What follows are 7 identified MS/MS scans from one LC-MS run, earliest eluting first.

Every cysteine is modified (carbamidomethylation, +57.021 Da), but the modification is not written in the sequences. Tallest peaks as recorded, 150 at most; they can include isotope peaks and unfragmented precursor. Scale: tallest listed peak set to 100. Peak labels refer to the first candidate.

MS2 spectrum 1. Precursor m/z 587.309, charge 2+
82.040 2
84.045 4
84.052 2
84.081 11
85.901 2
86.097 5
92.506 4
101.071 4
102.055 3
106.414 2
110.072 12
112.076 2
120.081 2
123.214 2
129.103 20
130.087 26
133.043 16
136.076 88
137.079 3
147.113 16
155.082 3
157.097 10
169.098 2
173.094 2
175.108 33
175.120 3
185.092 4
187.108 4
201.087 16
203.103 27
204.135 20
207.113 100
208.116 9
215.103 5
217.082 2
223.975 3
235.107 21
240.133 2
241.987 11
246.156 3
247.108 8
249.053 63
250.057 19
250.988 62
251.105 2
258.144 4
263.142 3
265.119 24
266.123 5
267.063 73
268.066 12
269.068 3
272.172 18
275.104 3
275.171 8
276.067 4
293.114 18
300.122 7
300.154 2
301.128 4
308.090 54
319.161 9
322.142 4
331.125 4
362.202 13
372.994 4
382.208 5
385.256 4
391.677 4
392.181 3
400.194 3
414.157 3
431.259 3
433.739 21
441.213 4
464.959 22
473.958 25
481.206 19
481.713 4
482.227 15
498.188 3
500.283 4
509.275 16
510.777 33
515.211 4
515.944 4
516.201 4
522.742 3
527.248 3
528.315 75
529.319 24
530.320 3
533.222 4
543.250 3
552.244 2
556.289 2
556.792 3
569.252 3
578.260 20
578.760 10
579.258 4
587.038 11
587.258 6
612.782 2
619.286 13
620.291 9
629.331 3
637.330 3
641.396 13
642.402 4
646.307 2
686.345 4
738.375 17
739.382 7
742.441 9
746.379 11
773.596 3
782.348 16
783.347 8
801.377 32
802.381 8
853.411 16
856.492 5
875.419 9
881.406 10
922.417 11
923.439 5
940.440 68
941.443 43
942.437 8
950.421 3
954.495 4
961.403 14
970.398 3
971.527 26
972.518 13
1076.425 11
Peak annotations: 147.11 [y1], 275.17 [y2], 431.26 [y4], 528.32 [y5], 641.40 [y6], 742.44 [y7], 856.49 [y8], 971.53 [y9], 203.10 [b2], 533.22 [b5], 646.31 [b6], 129.10 [y1-H2O], 130.09 [y1-NH3], 258.14 [y2-NH3], 954.50 [y9-NH3], 185.09 [b2-H2O], 300.12 [b3-H2O], 414.16 [b4-H2O], 515.21 [b5-H2O], 516.20 [b5-NH3], 175.11 [a2], 84.05 [immonium Q-NH3], 84.08 [immonium K-NH3], 86.10 [immonium L/I], 101.07 [immonium Q], 529.32 [y5+i], 530.32 [y5+2i], 642.40 [y6+i]
Matches:
- TTDNTLPGVQK: 99%
Explained intensity: 20%; Bonds covered: 8 of 10; Order not fixed by the main ion series: G8-V9
Further peaks fit a co-eluting peptide: AYSDTQFGGTK [z=2] - 235.11 [b2], 322.14 [b3], 362.20 [y4], 509.28 [y5], 637.33 [y6], 738.38 [y7], 853.41 [y8], 940.44 [y9]

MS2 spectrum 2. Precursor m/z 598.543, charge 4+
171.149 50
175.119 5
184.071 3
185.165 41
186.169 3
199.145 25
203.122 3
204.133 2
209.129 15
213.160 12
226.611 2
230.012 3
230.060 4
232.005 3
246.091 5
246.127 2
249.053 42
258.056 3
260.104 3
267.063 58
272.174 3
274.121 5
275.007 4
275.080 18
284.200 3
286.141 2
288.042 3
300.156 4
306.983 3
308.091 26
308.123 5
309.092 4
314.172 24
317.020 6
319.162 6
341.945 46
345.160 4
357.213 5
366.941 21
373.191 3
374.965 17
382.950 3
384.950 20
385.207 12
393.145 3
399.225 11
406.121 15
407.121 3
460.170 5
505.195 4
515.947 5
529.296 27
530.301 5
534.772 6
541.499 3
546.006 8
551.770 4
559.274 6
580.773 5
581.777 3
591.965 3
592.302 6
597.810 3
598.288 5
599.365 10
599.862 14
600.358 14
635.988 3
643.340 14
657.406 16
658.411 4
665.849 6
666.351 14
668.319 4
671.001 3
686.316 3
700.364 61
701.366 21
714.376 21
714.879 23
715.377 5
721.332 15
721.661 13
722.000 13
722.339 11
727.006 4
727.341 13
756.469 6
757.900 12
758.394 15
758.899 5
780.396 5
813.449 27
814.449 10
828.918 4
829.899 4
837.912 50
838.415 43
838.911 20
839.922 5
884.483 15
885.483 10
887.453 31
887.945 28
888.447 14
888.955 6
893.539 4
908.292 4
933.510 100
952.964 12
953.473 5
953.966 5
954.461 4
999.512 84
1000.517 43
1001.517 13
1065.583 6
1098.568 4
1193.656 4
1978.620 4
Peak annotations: 175.12 [y1], 657.41 [y5], 756.47 [y6], 893.54 [y7], 1065.58 [y9], 1193.66 [y10], 665.85 [y11²⁺], 714.38 [y12²⁺], 757.90 [y13²⁺], 837.91 [y14²⁺], 887.45 [y15²⁺], 591.97 [y15³⁺], 952.96 [y16²⁺], 727.01 [y18³⁺], 213.16 [b2], 373.19 [b3], 828.92 [y14-H2O²⁺], 185.17 [a2], 186.17 [a2+i], 592.30 [y15³⁺+i], 658.41 [y5+i], 714.88 [y12²⁺+i], 715.38 [y12²⁺+2i], 838.42 [y14²⁺+i], 838.91 [y14²⁺+2i], 953.47 [y16²⁺+i], 953.97 [y16²⁺+2i], 954.46 [y16²⁺+3i]
Matches:
- VLCNMVCSPHQGDHVQLIQR: 99%
Explained intensity: 23%; Bonds covered: 14 of 19; Order not fixed by the main ion series: V1-L2, G12-D13, Q16-Q19

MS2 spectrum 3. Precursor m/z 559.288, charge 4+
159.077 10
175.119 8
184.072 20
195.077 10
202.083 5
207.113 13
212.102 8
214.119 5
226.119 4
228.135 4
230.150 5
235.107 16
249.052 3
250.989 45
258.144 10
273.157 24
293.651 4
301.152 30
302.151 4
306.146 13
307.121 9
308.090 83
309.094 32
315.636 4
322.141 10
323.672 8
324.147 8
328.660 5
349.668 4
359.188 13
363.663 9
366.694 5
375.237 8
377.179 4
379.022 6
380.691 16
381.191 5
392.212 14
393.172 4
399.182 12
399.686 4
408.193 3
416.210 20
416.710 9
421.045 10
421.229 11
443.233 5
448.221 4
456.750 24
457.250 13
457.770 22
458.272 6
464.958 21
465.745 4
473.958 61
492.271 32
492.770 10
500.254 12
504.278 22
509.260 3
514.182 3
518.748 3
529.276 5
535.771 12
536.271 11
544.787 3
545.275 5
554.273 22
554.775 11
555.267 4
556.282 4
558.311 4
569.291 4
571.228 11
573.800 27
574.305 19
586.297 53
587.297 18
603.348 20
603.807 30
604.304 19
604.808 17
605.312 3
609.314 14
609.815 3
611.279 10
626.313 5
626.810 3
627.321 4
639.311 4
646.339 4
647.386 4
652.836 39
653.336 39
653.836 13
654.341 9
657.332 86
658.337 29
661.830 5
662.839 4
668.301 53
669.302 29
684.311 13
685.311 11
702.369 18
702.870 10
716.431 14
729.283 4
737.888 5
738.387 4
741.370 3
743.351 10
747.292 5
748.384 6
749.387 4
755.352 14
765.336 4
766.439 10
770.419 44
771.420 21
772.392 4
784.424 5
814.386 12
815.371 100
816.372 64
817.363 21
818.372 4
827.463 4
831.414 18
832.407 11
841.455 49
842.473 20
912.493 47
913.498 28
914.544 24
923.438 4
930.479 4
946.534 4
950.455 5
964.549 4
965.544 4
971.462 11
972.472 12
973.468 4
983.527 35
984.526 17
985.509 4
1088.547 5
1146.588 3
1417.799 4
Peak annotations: 392.21 [y4], 529.28 [y5], 586.30 [y6], 293.65 [y6²⁺], 657.33 [y7], 770.42 [y8], 841.46 [y9], 421.23 [y9²⁺], 912.49 [y10], 456.75 [y10²⁺], 983.53 [y11], 492.27 [y11²⁺], 1146.59 [y12], 573.80 [y12²⁺], 609.31 [y13²⁺], 652.84 [y14²⁺], 702.37 [y15²⁺], 737.89 [y16²⁺], 212.10 [b2], 324.15 [b6²⁺], 380.69 [b7²⁺], 831.41 [b8], 416.21 [b8²⁺], 930.48 [b9], 465.75 [b9²⁺], 509.26 [b10²⁺], 1088.55 [b11], 544.79 [b11²⁺], 626.31 [b12²⁺], 661.83 [b13²⁺], 195.08 [b2-NH3], 315.64 [b6-NH3²⁺], 743.35 [b7-NH3], 814.39 [b8-NH3], 500.25 [b10-H2O²⁺], 535.77 [b11-H2O²⁺], 159.08 [internal-SA], 207.11 [internal-AY-CO], 214.12 [internal-AAA], 228.14 [internal-NL], 235.11 [internal-AY], 258.14 [internal-AVS], 306.15 [internal-AYA], 322.14 [internal-SAY], 381.19 [b7²⁺+i], 416.71 [b8²⁺+i], 457.25 [y10²⁺+i], 492.77 [y11²⁺+i], 536.27 [b11-H2O²⁺+i], 574.31 [y12²⁺+i], 587.30 [y6+i], 609.82 [y13²⁺+i], 626.81 [b12²⁺+i], 653.34 [y14²⁺+i], 653.84 [y14²⁺+2i], 654.34 [y14²⁺+3i], 658.34 [y7+i], 702.87 [y15²⁺+i], 738.39 [y16²⁺+i], 771.42 [y8+i], 913.50 [y10+i], 984.53 [y11+i]
Matches:
- NPSPHNLAVSAYAAALAGHSSAK: 99%
Explained intensity: 46%; Bonds covered: 15 of 22; Order not fixed by the main ion series: N1-P2, S3-N6, S20-K23

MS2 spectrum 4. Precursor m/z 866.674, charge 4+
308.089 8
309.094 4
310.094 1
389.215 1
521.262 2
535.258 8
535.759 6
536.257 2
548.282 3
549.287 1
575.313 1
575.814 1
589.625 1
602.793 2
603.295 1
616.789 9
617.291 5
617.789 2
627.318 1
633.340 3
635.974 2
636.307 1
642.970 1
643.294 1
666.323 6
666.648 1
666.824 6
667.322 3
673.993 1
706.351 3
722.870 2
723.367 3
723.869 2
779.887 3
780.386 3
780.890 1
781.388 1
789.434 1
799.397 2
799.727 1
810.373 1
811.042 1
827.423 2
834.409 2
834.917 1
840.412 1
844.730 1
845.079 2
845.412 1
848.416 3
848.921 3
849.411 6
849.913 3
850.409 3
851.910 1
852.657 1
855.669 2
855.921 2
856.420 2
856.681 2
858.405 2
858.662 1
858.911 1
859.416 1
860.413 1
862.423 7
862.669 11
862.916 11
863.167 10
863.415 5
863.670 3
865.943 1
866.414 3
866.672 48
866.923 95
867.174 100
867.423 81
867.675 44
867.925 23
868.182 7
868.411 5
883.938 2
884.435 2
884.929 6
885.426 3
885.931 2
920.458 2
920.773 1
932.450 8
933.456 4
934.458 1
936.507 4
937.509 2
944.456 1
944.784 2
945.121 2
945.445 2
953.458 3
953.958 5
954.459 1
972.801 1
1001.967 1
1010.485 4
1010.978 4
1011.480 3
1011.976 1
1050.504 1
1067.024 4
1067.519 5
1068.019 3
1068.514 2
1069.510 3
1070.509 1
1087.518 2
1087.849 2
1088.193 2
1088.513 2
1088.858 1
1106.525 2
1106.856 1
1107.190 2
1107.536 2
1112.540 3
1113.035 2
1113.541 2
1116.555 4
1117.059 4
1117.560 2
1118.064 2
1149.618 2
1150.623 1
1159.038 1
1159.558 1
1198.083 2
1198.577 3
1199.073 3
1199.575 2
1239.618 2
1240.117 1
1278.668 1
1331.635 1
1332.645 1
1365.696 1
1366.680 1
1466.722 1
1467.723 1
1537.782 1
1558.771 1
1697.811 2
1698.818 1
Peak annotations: 389.22 [y4], 633.34 [y6], 789.43 [y7], 936.51 [y8], 1149.62 [y10], 575.31 [y10²⁺], 1278.67 [y11], 1365.70 [y12], 1537.78 [y14], 1697.81 [y15], 849.41 [y15²⁺], 884.93 [y16²⁺], 953.46 [y17²⁺], 635.97 [y17³⁺], 1010.49 [y18²⁺], 673.99 [y18³⁺], 1067.02 [y19²⁺], 1116.56 [y20²⁺], 1198.08 [y21²⁺], 972.80 [y26³⁺], 548.28 [b4], 706.35 [b6], 932.45 [b8], 1069.51 [b9], 535.26 [b9²⁺], 616.79 [b10²⁺], 1331.64 [b11], 666.32 [b11²⁺], 722.87 [b12²⁺], 1558.77 [b13], 779.89 [b13²⁺], 848.42 [b14²⁺], 883.94 [b15²⁺], 589.63 [b15³⁺], 642.97 [b16³⁺], 666.65 [b17³⁺], 810.37 [b21³⁺], 944.46 [b24³⁺], 1087.52 [b28³⁺], 1106.53 [b29³⁺], 840.41 [y15-H2O²⁺], 1001.97 [y18-NH3²⁺], 862.42 [precursor-NH3⁴⁺], 866.67 [precursor⁴⁺], 535.76 [b9²⁺+i], 536.26 [b9²⁺+2i], 549.29 [b4+i], 575.81 [y10²⁺+i], 617.29 [b10²⁺+i], 617.79 [b10²⁺+2i], 636.31 [y17³⁺+i], 666.82 [b11²⁺+i], 667.32 [b11²⁺+2i], 723.37 [b12²⁺+i], 723.87 [b12²⁺+2i], 780.39 [b13²⁺+i], 780.89 [b13²⁺+2i], 781.39 [b13²⁺+3i], 848.92 [b14²⁺+i], 849.91 [y15²⁺+i], 850.41 [y15²⁺+2i], 862.67 [precursor-NH3⁴⁺+i], 862.92 [precursor-NH3⁴⁺+2i], 863.17 [precursor-NH3⁴⁺+3i], 866.92 [precursor⁴⁺+i], 867.17 [precursor⁴⁺+2i], 867.42 [precursor⁴⁺+3i], 884.44 [b15²⁺+i], 885.43 [y16²⁺+i], 885.93 [y16²⁺+2i], 933.46 [b8+i], 934.46 [b8+2i], 937.51 [y8+i], 944.78 [b24³⁺+i], 945.12 [b24³⁺+2i], 953.96 [y17²⁺+i], 954.46 [y17²⁺+2i], 1010.98 [y18²⁺+i], 1011.48 [y18²⁺+2i], 1011.98 [y18²⁺+3i], 1067.52 [y19²⁺+i], 1068.02 [y19²⁺+2i], 1068.51 [y19²⁺+3i], 1070.51 [b9+i], 1087.85 [b28³⁺+i], 1088.19 [b28³⁺+2i], 1106.86 [b29³⁺+i], 1107.19 [b29³⁺+2i], 1117.06 [y20²⁺+i], 1117.56 [y20²⁺+2i], 1118.06 [y20²⁺+3i], 1150.62 [y10+i], 1198.58 [y21²⁺+i], 1199.07 [y21²⁺+2i], 1199.58 [y21²⁺+3i], 1332.65 [b11+i], 1698.82 [y15+i]
Matches:
- YRLDGTPEHYVINHACATSENVFRPFGQGK: 99%
Explained intensity: 78%; Bonds covered: 22 of 29; Order not fixed by the main ion series: Y1-D4, G5-T6, P7-E8, P25-F26, G27-Q28

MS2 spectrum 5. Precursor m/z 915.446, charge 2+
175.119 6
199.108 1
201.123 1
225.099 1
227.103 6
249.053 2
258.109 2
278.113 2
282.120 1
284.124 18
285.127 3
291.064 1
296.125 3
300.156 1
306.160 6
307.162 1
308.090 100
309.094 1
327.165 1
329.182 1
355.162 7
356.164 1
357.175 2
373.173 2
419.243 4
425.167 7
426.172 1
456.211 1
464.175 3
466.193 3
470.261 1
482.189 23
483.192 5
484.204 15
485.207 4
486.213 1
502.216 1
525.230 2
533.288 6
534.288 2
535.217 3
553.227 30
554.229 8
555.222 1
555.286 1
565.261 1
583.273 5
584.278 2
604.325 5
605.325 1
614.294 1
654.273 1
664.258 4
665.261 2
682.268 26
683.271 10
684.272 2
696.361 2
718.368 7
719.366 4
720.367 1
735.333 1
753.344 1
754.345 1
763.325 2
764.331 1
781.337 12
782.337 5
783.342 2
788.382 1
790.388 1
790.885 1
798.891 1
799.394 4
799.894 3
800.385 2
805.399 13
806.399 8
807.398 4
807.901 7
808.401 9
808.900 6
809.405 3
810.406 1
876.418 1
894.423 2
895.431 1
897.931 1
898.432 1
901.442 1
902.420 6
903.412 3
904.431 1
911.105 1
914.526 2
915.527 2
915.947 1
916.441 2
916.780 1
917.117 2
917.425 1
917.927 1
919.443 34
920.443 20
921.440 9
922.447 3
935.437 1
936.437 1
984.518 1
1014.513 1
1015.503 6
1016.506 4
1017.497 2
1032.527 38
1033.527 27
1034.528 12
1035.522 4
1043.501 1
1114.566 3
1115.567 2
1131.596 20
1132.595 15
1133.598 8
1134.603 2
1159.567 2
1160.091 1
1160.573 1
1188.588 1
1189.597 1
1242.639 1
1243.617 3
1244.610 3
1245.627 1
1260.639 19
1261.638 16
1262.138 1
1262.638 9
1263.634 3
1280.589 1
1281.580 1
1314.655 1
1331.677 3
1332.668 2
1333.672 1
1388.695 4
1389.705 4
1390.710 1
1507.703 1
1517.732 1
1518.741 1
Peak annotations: 175.12 [y1], 306.16 [y2], 419.24 [y3], 533.29 [y4], 604.33 [y5], 718.37 [y6], 805.40 [y7], 919.44 [y8], 1032.53 [y9], 1131.60 [y10], 1260.64 [y11], 1331.68 [y12], 1388.70 [y13], 1517.73 [y14], 807.90 [y15²⁺], 902.42 [y8-NH3], 1014.51 [y9-H2O], 1015.50 [y9-NH3], 1114.57 [y10-NH3], 1242.64 [y11-H2O], 1243.62 [y11-NH3], 1314.66 [y12-NH3], 798.89 [y15-H2O²⁺], 799.39 [y15-NH3²⁺], 296.13 [b3-NH3], 425.17 [b4-NH3], 482.19 [b5-NH3], 553.23 [b6-NH3], 682.27 [b7-NH3], 781.34 [b8-NH3], 894.42 [b9-NH3], 1507.70 [b15-NH3], 199.11 [internal-PE-CO], 227.10 [internal-PE], 258.11 [internal-EGA], 284.12 [internal-PEG], 300.16 [internal-AEV], 355.16 [internal-PEGA], 357.18 [internal-GAEV], 484.20 [internal-PEGAE], 583.27 [internal-PEGAEV], 285.13 [internal-PEG+i], 307.16 [y2+i], 356.16 [internal-PEGA+i], 426.17 [b4-NH3+i], 483.19 [b5-NH3+i], 485.21 [internal-PEGAE+i], 486.21 [internal-PEGAE+2i], 534.29 [y4+i], 554.23 [b6-NH3+i], 584.28 [internal-PEGAEV+i], 605.33 [y5+i], 683.27 [b7-NH3+i], 684.27 [b7-NH3+2i], 719.37 [y6+i], 720.37 [y6+2i], 782.34 [b8-NH3+i], 783.34 [b8-NH3+2i], 799.89 [y15-NH3²⁺+i], 806.40 [y7+i], 807.40 [y7+2i], 808.40 [y15²⁺+i], 808.90 [y15²⁺+2i], 809.41 [y15²⁺+3i], 895.43 [b9-NH3+i], 920.44 [y8+i], 921.44 [y8+2i], 922.45 [y8+3i], 1016.51 [y9-NH3+i], 1033.53 [y9+i], 1034.53 [y9+2i], 1115.57 [y10-NH3+i], 1132.60 [y10+i], 1133.60 [y10+2i], 1134.60 [y10+3i], 1244.61 [y11-NH3+i], 1261.64 [y11+i], 1262.64 [y11+2i], 1263.63 [y11+3i], 1389.71 [y13+i], 1390.71 [y13+2i], 1518.74 [y14+i]
Matches:
- QSPEGAEVLNSNANLMR: 99%
Explained intensity: 75%; Bonds covered: 15 of 16; Order not fixed by the main ion series: Q1-S2

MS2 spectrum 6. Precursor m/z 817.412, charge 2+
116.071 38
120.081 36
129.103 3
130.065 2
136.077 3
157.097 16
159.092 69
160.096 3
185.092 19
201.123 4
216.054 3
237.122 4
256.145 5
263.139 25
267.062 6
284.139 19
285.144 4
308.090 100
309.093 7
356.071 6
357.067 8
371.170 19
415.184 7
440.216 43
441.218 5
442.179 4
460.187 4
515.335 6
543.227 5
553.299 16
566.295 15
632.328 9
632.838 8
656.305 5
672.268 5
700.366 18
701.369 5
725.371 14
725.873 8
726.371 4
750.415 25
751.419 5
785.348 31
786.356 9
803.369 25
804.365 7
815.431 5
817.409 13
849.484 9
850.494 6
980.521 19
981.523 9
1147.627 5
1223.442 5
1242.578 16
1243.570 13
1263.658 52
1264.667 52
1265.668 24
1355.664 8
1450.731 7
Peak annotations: 566.30 [y5], 750.42 [y7], 849.48 [y8], 980.52 [y9], 1263.66 [y11], 632.33 [y11²⁺], 725.37 [y12²⁺], 185.09 [b2], 371.17 [b3], 785.35 [b6], 129.10 [y1-H2O], 157.10 [a2], 817.41 [precursor²⁺], 256.15 [internal-PW-CO], 284.14 [internal-PW], 120.08 [immonium F], 159.09 [immonium W], 160.10 [immonium W+i], 285.14 [internal-PW+i], 725.87 [y12²⁺+i], 726.37 [y12²⁺+2i], 751.42 [y7+i], 786.36 [b6+i], 850.49 [y8+i], 981.52 [y9+i], 1264.67 [y11+i], 1265.67 [y11+2i]
Matches:
- SPWPWMVAIFQGSK: 90%
Explained intensity: 54%; Bonds covered: 6 of 13; Order not fixed by the main ion series: S1-P2, P4-W5, A8-I9, F10-K14

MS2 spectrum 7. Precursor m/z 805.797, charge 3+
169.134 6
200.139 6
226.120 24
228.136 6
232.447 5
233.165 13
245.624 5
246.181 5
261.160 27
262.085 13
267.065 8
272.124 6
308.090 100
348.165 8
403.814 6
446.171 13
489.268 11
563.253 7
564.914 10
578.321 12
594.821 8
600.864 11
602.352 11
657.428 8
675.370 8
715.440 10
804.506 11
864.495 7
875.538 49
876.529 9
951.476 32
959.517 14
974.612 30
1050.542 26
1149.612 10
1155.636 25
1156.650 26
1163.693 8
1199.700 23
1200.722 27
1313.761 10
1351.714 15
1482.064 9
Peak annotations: 246.18 [y2], 657.43 [y6], 875.54 [y8], 974.61 [y9], 1199.70 [y11], 1313.76 [y12], 261.16 [b2], 489.27 [b4], 602.35 [b5], 715.44 [b6], 233.17 [a2]
Matches:
- LFLDLLSAAGTNPQVAFGLQLVK: 90%
Explained intensity: 29%; Bonds covered: 10 of 22; Order not fixed by the main ion series: L1-F2, L3-D4, S7-T11, P13-Q14, A16-F17, G18-L21, V22-K23

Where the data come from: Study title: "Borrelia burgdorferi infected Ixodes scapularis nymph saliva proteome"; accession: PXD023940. Experimental condition: organism: Ixodes scapularis; material: saliva. Digestion enzyme: trypsin. MS used: Q Exactive.